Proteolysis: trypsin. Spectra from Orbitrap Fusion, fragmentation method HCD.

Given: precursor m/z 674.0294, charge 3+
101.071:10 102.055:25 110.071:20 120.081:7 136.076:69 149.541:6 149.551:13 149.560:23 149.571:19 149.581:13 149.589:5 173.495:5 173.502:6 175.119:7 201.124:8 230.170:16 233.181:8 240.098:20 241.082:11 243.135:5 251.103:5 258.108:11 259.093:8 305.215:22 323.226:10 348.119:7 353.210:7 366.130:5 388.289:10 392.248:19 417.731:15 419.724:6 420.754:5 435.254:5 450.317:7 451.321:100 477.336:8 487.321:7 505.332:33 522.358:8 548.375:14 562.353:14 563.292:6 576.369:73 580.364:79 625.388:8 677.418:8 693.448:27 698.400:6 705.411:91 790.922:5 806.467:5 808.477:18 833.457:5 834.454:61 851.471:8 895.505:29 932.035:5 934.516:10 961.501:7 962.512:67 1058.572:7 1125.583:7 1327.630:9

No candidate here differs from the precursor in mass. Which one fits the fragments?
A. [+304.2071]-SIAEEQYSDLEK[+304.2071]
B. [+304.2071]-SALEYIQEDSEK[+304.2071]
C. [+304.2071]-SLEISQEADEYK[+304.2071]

Candidate A. Matched ions (b and y): 14 for A, 5 for B and 3 for C.

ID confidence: 99%
Fragment matches:
- 101.071: Imm-Q
- 102.055: Imm-E
- 136.076: Imm-Y
- 240.098: internal EQ-H2O
- 241.082: internal EE-H2O
- 243.135: internal LE
- 251.103: internal YS
- 258.108: internal EQ
- 259.093: internal EE
- 305.215: whole tag
- 348.119: internal YSD-H2O
- 366.130: internal YSD
- 392.248: b(1)
- 451.321: y(1)
- 477.336: a(2)
- 487.321: b(2)-H2O
- 505.332: b(2)
- 548.375: a(3)
- 562.353: y(2)-H2O
- 576.369: b(3)
- 580.364: y(2)
- 677.418: a(4)
- 693.448: y(3)
- 705.411: b(4)
- 808.477: y(4)
- 834.454: b(5)
- 895.505: y(5)
- 934.516: a(6)
- 962.512: b(6)
- 1058.572: y(6)
- 1125.583: b(7)
- 1327.630: b(9)